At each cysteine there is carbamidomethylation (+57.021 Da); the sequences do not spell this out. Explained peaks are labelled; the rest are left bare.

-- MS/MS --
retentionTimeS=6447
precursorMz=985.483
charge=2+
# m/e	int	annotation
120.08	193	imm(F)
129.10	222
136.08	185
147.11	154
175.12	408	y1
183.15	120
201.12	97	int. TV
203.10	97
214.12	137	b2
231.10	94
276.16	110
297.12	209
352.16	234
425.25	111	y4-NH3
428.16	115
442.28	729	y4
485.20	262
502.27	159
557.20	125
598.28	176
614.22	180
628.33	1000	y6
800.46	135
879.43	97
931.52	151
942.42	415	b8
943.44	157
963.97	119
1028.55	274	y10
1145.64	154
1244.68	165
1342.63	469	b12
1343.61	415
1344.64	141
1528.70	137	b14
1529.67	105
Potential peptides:
- VNPTVFFDITADGEPLGR and a sodium ion in place of a proton (+21.982 Da), position not fixed by the fragments | 25%
Precursor neutral mass: 1968.951 Da

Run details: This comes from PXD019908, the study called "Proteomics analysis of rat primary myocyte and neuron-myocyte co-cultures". Species of origin: Rattus norvegicus. Protein digestion was performed with trypsin. Instrument: Q Exactive.